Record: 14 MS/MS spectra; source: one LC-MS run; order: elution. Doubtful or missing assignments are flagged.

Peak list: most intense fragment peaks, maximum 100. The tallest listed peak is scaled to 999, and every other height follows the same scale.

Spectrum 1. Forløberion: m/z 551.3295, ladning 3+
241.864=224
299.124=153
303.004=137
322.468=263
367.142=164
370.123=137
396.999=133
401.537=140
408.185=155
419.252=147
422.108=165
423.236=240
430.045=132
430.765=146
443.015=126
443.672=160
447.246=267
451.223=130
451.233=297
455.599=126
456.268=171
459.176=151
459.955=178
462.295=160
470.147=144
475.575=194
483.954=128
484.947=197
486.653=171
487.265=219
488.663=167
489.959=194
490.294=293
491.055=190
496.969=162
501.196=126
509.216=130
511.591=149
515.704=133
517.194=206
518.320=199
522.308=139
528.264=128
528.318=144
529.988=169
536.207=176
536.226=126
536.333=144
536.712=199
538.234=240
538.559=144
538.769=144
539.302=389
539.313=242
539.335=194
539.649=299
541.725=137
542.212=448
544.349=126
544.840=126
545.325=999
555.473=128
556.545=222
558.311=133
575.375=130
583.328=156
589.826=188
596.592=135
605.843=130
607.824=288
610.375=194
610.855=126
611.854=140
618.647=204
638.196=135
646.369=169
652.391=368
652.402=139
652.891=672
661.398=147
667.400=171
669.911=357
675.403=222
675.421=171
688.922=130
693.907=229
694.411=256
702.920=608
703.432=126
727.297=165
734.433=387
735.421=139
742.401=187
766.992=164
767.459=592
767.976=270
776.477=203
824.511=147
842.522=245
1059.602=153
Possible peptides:
1. AIEHIKQKEILTKT (0.99)
Monoisotopic mass: 1650.9669 Da; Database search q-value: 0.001; Residues the ladder does not order: A1-I2, K6-E9, K13-T14
Fragment matches: 423.236 [a4+] | 451.233 [b4+] | 462.295 [y4+] | 489.959 [y12+++] | 490.294 [y12+++ M+1] | 536.333 [y9-NH3++] | 539.302 [b9++] | 544.840 [y9++] | 545.325 [parent-H2O+++] | 575.375 [y5+] | 652.391 [b11++] | 661.398 [y11-NH3++] | 669.911 [y11++] | 693.907 [b12-H2O++] | 694.411 [b12-NH3++] | 702.920 [b12++] | 734.433 [y12++] | 1059.602 [b9-H2O+]

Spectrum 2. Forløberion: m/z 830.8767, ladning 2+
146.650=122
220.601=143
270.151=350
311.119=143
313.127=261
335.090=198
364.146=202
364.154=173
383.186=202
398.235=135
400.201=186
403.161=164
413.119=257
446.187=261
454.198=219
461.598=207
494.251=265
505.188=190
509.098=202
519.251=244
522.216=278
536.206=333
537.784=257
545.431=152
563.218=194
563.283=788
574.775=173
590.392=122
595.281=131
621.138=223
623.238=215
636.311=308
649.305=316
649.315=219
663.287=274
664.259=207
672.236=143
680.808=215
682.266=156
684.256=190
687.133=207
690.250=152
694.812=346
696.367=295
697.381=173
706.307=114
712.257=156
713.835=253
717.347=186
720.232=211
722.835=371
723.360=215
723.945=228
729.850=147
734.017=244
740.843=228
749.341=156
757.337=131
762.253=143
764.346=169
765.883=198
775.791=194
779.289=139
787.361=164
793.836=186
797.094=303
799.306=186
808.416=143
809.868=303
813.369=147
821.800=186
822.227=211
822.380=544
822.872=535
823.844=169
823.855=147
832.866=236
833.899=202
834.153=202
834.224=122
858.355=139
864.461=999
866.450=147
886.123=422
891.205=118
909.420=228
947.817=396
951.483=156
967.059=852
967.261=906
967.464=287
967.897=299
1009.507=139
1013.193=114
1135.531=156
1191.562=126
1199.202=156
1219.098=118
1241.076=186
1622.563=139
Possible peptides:
1. SEFGDSSSPATRKEY (0.99)
Monoisotopic mass: 1659.7376 Da; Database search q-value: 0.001; Residues the ladder does not order: G4-D5, P9-A10, T11-K13, E14-Y15
Fragment matches: 311.119 [y2+] | 364.154 [b3+] | 403.161 [b4-H2O+] | 536.206 [b5+] | 563.283 [y10++] | 623.238 [b6+] | 649.305 [y12++] | 696.367 [y5+] | 713.835 [y13-H2O++] | 722.835 [y13++] | 779.289 [b8-H2O+] | 787.361 [y14++] | 864.461 [y7+] | 951.483 [y8+]

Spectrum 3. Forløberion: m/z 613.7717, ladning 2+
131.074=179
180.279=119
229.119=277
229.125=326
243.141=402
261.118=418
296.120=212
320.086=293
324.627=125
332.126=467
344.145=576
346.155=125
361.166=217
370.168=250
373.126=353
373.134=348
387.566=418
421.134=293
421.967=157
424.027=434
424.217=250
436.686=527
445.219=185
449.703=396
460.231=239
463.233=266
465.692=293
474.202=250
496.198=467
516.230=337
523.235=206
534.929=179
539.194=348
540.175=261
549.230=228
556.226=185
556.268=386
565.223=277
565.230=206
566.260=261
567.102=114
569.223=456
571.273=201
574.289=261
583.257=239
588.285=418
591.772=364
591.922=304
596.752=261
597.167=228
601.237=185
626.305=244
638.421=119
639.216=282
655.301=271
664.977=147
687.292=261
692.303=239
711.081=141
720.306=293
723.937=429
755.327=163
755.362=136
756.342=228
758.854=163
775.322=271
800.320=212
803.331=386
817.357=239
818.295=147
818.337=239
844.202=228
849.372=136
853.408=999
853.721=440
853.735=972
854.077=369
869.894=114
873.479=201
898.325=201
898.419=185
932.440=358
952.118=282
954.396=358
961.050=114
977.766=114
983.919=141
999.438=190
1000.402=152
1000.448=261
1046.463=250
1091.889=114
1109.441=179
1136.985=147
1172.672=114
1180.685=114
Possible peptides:
1. VEDQEVCKNY (0.90)
Monoisotopic mass: 1225.5285 Da; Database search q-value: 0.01; Residues the ladder does not order: V1-E2, V6-C7
Fragment matches: 229.119 [b2+] | 296.120 [y2+] | 344.145 [b3+] | 424.217 [y3+] | 523.235 [b9++] | 601.237 [b5+] | 626.305 [y5+] | 755.327 [y6+] | 803.331 [b7+] | 1109.441 [y9-H2O+]

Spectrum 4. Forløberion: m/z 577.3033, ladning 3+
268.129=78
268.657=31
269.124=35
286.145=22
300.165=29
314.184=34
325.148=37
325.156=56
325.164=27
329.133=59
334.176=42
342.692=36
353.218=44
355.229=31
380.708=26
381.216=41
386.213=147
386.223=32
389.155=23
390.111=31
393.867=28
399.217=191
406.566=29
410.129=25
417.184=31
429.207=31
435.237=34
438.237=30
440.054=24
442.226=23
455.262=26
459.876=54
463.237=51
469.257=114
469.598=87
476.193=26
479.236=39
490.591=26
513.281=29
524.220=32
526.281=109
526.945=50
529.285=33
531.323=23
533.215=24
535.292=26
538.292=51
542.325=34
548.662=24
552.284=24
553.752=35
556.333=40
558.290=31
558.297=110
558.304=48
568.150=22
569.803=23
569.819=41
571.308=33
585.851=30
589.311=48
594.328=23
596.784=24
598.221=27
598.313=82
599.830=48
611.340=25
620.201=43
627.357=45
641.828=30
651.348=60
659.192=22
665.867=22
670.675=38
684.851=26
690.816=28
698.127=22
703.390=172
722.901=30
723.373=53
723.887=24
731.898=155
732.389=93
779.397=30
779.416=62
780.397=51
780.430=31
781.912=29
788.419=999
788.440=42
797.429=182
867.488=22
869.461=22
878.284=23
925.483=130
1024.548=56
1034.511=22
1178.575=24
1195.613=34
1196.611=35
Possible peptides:
1. GPSVPPVYGLEVSDVSK (0.40)
2. other (0.60)
Fragment matches: 334.176 [int(YGL)] | 381.216 [int(PSVP)] | 438.237 [b5+] | 535.292 [b6+] | 558.304 [y16+++] | 571.308 [parent-H2O+++] | 589.311 [y11-H2O++] | 598.313 [y11++] | 627.357 [int(PPVYGL)] | 779.416 [b8-H2O+] | 788.419 [y15++] | 797.429 [b8+] | 1178.575 [y11-NH3+] | 1195.613 [b12+] | 1196.611 [b12+ M+1]

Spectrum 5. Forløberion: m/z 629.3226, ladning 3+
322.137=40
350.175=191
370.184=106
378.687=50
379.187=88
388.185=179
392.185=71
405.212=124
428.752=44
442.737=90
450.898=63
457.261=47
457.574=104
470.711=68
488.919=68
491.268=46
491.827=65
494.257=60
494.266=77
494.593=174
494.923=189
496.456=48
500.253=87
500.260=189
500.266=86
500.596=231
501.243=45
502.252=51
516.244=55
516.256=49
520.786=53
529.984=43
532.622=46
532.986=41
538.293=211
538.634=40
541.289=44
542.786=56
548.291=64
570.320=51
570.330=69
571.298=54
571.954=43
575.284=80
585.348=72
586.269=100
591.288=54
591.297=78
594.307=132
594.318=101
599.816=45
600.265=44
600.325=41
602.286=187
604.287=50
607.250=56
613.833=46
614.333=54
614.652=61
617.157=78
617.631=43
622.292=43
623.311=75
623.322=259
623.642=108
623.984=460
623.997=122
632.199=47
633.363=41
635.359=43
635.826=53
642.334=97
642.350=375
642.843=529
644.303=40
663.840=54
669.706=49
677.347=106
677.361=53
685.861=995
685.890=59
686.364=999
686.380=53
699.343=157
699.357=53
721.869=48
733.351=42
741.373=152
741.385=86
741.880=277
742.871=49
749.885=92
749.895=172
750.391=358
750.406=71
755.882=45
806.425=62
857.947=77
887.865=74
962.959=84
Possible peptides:
1. [-17.0265]-QYLQSGSVRKGPTGDRGP (0.99)
Monoisotopic mass: 1884.9442 Da; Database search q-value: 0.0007; Residues the ladder does not order: Q1-Y2, D15-P18
Fragment matches: 350.175 [y7++] | 378.687 [y8++] | 388.185 [b3+] | 405.212 [int(YLQ)] | 442.737 [y9++] | 500.260 [y15+++] | 500.596 [y15+++ M+1] | 501.243 [y5+] | 516.244 [b4+] | 520.786 [y10++] | 570.320 [y11++] | 594.307 [b11++] | 602.286 [y6+] | 613.833 [y12++] | 614.333 [y12++ M+1] | 623.322 [parent-H2O+++] | 623.642 [parent-NH3+++] | 642.350 [y13++] | 642.843 [b12++] | 677.347 [y14-NH3++] | 685.861 [y14++] | 686.364 [y14++ M+1] | 699.343 [y7+] | 721.869 [b14++] | 741.373 [y15-NH3++] | 749.885 [y15++] | 806.425 [y16++]

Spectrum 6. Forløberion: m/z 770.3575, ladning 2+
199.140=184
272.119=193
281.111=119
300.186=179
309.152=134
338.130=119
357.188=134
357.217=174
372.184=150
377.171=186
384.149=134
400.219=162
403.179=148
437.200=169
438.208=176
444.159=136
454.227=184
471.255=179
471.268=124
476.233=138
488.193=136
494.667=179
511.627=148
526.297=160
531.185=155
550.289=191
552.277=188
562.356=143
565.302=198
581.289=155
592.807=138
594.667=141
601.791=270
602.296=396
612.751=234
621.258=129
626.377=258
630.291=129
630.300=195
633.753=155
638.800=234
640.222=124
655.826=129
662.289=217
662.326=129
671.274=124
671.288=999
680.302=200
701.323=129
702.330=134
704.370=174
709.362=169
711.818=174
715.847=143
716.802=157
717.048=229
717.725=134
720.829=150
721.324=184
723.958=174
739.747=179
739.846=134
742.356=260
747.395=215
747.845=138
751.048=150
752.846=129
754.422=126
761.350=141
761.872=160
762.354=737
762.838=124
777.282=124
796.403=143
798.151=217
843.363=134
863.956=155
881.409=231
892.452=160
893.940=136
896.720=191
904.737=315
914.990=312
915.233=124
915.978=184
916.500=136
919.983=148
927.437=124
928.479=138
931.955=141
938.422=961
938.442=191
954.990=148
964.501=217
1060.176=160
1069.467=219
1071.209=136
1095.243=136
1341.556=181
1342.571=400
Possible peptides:
1. VVTGNMGSNDKVGDF (0.99)
Monoisotopic mass: 1538.7035 Da; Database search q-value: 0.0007; Residues the ladder does not order: T3-G4, S8-D10, D14-F15
Fragment matches: 281.111 [y2+] | 338.130 [y3+] | 357.217 [b4+] | 372.184 [int(VTGN)] | 400.219 [int(DKVG)] | 437.200 [y4+] | 454.227 [b5-NH3+] | 471.255 [b5+] | 565.302 [y5+] | 601.791 [b12++] | 602.296 [b6+] | 630.300 [b13++] | 662.289 [y13-H2O++] | 662.326 [y6-H2O+] | 671.288 [y13++] | 711.818 [y14-H2O++] | 720.829 [y14++] | 761.350 [parent-H2O++] | 843.363 [b9-NH3+] | 881.409 [y8+] | 938.422 [y9+] | 1069.467 [y10+] | 1341.556 [y13+]

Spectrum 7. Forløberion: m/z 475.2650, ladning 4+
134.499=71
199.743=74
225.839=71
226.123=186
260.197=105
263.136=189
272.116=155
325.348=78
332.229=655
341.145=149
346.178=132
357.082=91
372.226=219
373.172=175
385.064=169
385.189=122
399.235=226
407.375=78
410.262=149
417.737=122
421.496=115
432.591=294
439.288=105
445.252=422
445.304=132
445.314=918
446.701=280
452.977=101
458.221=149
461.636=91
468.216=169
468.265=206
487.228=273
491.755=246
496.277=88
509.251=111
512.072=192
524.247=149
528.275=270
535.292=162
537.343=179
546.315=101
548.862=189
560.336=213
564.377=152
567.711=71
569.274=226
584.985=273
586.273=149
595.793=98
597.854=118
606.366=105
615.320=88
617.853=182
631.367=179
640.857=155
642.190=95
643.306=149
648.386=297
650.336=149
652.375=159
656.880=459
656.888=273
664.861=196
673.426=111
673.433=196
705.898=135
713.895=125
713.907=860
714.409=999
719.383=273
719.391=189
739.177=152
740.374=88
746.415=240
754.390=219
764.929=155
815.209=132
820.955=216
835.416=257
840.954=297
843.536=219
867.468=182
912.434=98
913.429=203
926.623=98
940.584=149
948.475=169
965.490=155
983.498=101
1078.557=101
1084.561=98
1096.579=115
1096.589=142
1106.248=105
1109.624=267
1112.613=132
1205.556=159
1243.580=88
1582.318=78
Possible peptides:
1. TVGDVNTDRPGLLDLKGK (0.99)
Monoisotopic mass: 1897.0269 Da; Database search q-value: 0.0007; Residues the ladder does not order: T1-G3, D8-R9, G11-L12, K16-K18
Fragment matches: 332.229 [y3+] | 373.172 [b4+] | 445.314 [y4+] | 487.228 [int(NTDR)] | 496.277 [int(PGLLD)] | 560.336 [y5+] | 586.273 [b6+] | 597.854 [y11-NH3++] | 606.366 [y11++] | 656.880 [y12++] | 673.426 [y6+] | 713.907 [y13++] | 714.409 [y13++ M+1] | 820.955 [y15++] | 840.954 [y16-NH3++] | 843.536 [y8+] | 867.468 [b17-H2O++] | 940.584 [y9+]

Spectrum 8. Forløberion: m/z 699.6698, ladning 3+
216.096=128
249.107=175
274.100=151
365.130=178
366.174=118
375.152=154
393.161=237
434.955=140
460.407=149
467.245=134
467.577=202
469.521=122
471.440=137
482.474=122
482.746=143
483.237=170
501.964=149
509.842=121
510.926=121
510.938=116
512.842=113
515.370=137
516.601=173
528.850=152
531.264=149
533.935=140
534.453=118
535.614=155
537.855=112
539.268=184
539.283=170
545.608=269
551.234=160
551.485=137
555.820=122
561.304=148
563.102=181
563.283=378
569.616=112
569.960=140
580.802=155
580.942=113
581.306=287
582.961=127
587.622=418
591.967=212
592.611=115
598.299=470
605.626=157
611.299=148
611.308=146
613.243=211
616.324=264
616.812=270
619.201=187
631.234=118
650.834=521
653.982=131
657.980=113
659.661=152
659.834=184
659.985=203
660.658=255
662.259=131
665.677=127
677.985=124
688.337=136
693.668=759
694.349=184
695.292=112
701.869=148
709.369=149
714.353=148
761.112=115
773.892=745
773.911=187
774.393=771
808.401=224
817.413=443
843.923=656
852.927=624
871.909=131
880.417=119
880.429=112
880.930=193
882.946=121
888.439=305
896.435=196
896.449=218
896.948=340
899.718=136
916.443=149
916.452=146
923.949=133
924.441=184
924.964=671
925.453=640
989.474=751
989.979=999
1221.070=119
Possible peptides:
1. HDLRHAFSPVASVESASGET (0.99)
Monoisotopic mass: 2095.9923 Da; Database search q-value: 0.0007; Residues the ladder does not order: D2-L3, R4-S8
Fragment matches: 216.096 [int(ASG)] | 249.107 [y2+] | 366.174 [b3+] | 375.152 [y4-H2O+] | 393.161 [y4+] | 482.746 [b8++] | 531.264 [b9++] | 551.234 [y6+] | 580.802 [b10++] | 616.324 [b11++] | 650.834 [b12-H2O++] | 653.982 [y19+++] | 659.834 [b12++] | 662.259 [y7-H2O+] | 693.668 [parent-H2O+++] | 709.369 [b13++] | 773.892 [b14++] | 774.393 [b14++ M+1] | 808.401 [b15-H2O++] | 817.413 [b15++] | 843.923 [b16-H2O++] | 852.927 [b16++] | 896.449 [b17++] | 896.948 [b17++ M+1] | 916.443 [b18-NH3++] | 924.964 [b18++] | 989.474 [b19++] | 989.979 [b19++ M+1]

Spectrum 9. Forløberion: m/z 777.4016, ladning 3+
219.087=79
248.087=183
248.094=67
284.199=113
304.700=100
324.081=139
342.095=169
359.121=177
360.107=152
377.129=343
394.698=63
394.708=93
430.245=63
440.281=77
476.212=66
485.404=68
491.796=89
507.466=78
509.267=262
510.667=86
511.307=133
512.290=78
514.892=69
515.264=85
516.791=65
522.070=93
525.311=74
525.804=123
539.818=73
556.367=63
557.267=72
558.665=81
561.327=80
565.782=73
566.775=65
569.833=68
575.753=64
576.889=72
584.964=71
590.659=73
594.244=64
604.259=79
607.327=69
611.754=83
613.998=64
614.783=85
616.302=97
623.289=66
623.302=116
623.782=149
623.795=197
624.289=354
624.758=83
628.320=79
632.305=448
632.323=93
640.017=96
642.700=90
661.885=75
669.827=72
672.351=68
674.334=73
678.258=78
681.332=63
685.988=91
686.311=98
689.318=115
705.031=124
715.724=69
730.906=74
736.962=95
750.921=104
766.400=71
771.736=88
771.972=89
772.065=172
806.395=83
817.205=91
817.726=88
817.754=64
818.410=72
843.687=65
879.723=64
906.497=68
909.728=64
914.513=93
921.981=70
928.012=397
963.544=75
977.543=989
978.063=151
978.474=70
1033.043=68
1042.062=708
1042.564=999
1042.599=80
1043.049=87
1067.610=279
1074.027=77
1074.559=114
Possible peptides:
1. LAVGAKPLESTPPTHLNQVEND (0.90)
Monoisotopic mass: 2329.1914 Da; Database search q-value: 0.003; Residues the ladder does not order: L1-V3, G4-T11, P12-N17, N21-D22
Fragment matches: 248.087 [y2+] | 284.199 [b3+] | 359.121 [y3-H2O+] | 360.107 [y3-NH3+] | 377.129 [y3+] | 476.212 [y8-NH3++] | 525.311 [b11-H2O++] | 525.804 [b11-NH3++] | 604.259 [y5+] | 623.302 [y11-H2O++] | 623.782 [y11-NH3++] | 632.305 [y11++] | 771.736 [parent-NH3+++] | 772.065 [parent-NH3+++ M+1] | 928.012 [b18++] | 977.543 [b19++] | 1033.043 [b20-H2O++] | 1042.062 [b20++] | 1042.564 [b20++ M+1] | 1067.610 [b11+]

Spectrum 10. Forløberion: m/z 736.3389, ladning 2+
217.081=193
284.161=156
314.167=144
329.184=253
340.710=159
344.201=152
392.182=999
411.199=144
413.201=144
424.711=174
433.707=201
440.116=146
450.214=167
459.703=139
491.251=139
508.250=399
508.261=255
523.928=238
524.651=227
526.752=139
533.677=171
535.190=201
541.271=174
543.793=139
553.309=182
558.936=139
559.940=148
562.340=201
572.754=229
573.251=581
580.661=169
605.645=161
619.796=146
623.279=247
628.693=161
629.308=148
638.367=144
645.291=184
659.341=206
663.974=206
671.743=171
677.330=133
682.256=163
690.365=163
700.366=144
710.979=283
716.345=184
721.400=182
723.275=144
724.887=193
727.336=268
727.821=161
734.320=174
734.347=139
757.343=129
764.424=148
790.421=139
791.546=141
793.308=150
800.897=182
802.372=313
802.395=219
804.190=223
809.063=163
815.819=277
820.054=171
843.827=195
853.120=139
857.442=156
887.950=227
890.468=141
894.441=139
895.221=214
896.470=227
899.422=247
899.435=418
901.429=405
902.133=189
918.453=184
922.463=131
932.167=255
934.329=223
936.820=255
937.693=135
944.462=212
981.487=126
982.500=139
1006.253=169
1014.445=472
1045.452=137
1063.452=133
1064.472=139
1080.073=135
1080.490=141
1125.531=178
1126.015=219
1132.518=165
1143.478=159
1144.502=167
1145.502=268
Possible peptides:
1. TNIEDPSSHVPEF (0.99)
Monoisotopic mass: 1470.6627 Da; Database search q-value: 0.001; Residues the ladder does not order: T1-I3, S8-H9, P11-F13
Fragment matches: 329.184 [b3+] | 392.182 [y3+] | 411.199 [int(SSHV)] | 450.214 [y8++] | 491.251 [y4+] | 508.250 [int(PSSHV)] | 573.251 [b5+] | 619.796 [y11-H2O++] | 645.291 [b12-NH3++] | 727.336 [parent-H2O++] | 727.821 [parent-NH3++] | 757.343 [b7+] | 802.372 [y7+] | 899.422 [y8+] | 1014.445 [y9+] | 1063.452 [b10-NH3+] | 1080.490 [b10+] | 1143.478 [y10+]

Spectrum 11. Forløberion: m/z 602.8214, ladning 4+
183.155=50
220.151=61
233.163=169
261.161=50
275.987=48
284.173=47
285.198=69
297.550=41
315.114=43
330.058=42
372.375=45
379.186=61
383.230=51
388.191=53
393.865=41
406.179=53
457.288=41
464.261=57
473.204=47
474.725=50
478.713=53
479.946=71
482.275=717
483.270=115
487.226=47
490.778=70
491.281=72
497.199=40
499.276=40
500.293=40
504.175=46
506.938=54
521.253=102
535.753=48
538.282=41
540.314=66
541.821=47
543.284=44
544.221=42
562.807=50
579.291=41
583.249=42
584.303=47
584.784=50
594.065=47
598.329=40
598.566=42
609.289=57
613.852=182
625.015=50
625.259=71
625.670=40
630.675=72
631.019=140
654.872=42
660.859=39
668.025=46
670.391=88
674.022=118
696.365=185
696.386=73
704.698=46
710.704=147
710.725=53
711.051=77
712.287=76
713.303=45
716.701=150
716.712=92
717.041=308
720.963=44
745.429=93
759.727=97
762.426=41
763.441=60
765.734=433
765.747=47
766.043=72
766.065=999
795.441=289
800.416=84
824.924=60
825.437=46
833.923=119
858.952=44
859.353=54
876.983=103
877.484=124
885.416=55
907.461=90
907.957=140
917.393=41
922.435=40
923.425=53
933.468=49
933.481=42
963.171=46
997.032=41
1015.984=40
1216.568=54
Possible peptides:
1. IFEEHTQSPIFVGKVVDPTHK (0.99)
Monoisotopic mass: 2407.2536 Da; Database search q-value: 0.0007; Residues the ladder does not order: S8-P9, G13-K14, V16-D17, P18-T19, H20-K21
Fragment matches: 233.163 [a2+] | 261.161 [b2+] | 284.173 [y2+] | 379.186 [b6++] | 464.261 [y4-H2O+] | 482.275 [y4+] | 490.778 [y9++] | 491.281 [y9++ M+1] | 497.199 [int(EEHT)] | 540.314 [y10++] | 579.291 [y5-H2O+] | 598.329 [parent-H2O++++] | 598.566 [parent-NH3++++] | 613.852 [y11++] | 630.675 [y17+++] | 670.391 [y12++] | 696.365 [y6+] | 716.712 [y19+++] | 762.426 [y14++] | 765.734 [y20+++] | 766.065 [y20+++ M+1] | 795.441 [y7+] | 876.983 [y16++] | 877.484 [y16++ M+1] | 885.416 [b7+]

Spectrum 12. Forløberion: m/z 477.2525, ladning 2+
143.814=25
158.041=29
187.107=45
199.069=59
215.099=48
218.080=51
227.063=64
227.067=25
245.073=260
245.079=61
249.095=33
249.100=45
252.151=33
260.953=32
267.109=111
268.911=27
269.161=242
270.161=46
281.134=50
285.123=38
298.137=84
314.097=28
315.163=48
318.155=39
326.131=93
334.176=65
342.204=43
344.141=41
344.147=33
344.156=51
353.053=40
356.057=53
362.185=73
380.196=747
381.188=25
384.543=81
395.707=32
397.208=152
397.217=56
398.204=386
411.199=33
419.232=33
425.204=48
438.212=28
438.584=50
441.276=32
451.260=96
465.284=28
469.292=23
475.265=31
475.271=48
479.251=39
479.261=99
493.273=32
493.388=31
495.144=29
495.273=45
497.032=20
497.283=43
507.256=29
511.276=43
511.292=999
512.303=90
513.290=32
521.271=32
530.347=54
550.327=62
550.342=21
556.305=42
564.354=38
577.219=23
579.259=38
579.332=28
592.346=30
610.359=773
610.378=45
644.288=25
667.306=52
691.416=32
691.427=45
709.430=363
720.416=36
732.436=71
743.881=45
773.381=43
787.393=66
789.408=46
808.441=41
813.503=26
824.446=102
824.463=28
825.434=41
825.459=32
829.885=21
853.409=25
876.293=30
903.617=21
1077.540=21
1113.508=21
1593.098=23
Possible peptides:
1. EDVVLEHL (0.99)
Monoisotopic mass: 952.4866 Da; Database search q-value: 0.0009; Residues the ladder does not order: H7-L8
Fragment matches: 227.067 [b2-H2O+] | 245.079 [b2+] | 249.100 [int(EH-H2O)] | 267.109 [int(EH)] | 269.161 [y2+] | 326.131 [b3-H2O+] | 342.204 [int(VLE)] | 344.147 [b3+] | 380.196 [y3-H2O+] | 398.204 [y3+] | 425.204 [b4-H2O+] | 441.276 [int(VVLE)] | 479.261 [int(VLEH)] | 493.273 [y4-H2O+] | 511.292 [y4+] | 556.305 [b5+] | 592.346 [y5-H2O+] | 610.359 [y5+] | 691.416 [y6-H2O+] | 709.430 [y6+] | 824.446 [y7+]

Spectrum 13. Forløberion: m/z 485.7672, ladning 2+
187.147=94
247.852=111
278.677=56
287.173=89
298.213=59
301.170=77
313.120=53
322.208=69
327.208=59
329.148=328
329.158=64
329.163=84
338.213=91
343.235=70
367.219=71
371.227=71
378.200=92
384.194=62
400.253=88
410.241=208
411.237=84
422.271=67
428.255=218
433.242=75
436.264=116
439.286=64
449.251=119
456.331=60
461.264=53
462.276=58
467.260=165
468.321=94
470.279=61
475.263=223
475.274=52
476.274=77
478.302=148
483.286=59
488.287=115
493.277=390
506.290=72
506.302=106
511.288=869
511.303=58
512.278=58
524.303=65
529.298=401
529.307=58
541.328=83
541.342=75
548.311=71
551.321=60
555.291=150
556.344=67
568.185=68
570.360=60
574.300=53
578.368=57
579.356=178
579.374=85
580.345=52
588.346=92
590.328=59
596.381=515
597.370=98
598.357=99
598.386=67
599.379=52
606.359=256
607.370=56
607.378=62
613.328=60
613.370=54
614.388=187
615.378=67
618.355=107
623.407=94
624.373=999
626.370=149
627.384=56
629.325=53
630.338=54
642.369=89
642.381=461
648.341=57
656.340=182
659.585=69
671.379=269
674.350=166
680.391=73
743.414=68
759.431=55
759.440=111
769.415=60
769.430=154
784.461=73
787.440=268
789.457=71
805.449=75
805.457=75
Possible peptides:
1. EGLKTLYF (0.99)
Monoisotopic mass: 969.5171 Da; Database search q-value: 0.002; Residues the ladder does not order: E1-G2
Fragment matches: 329.148 [y2+] | 343.235 [int(LKT)] | 378.200 [int(TLY)] | 400.253 [a4+] | 410.241 [b4-H2O+] | 428.255 [b4+] | 511.288 [b5-H2O+] | 512.278 [b5-NH3+] | 529.298 [b5+] | 614.388 [a6+] | 624.373 [b6-H2O+] | 642.381 [b6+] | 671.379 [y5+] | 784.461 [y6+] | 787.440 [b7-H2O+] | 805.449 [b7+]

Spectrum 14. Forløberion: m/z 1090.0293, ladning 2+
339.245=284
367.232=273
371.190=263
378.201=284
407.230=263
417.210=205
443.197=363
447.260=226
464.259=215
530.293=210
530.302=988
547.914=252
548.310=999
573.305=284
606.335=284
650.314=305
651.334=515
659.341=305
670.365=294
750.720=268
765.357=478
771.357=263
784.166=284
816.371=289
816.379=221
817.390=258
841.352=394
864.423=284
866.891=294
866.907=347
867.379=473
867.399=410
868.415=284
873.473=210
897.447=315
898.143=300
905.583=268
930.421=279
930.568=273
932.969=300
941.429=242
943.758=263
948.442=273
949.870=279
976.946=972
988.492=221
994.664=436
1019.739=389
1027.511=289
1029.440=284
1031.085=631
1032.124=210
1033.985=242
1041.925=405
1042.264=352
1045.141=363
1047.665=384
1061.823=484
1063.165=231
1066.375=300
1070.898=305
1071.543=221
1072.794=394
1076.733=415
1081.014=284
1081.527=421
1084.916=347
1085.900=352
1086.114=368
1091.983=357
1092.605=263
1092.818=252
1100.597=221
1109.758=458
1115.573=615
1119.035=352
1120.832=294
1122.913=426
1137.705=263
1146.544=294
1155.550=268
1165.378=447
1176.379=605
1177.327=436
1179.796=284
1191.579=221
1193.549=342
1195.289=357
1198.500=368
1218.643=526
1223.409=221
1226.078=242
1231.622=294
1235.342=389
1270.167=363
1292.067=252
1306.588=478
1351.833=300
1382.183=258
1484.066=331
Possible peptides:
1. IIGYTPDLDPETVDDAFARA (0.99)
Monoisotopic mass: 2178.0481 Da; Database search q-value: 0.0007; Residues the ladder does not order: P6-L8, P10-T12, D15-A16, F17-A20
Fragment matches: 447.260 [b4+] | 464.259 [y4+] | 530.293 [b5-H2O+] | 548.310 [b5+] | 650.314 [y6+] | 765.357 [y7+] | 816.379 [y15++] | 864.423 [y8+] | 866.907 [y16++] | 873.473 [b8+] | 948.442 [y17++] | 976.946 [y18++] | 988.492 [b9+] | 1081.014 [parent-H2O++] | 1081.527 [parent-NH3++] | 1191.579 [y11+] | 1306.588 [y12+]

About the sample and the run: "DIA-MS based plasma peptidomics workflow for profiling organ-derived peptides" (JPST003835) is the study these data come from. The sample comes from Mus musculus. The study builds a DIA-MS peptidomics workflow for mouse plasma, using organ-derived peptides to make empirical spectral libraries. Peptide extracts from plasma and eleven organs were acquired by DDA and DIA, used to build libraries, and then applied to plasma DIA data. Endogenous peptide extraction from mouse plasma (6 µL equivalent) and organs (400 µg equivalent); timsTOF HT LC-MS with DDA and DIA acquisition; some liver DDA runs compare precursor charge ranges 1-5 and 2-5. Sample details: material: plasma; extract: endogenous peptide extract. The peptides were not produced by a protease digestion step. What were the spectra measured on? timsTOF HT.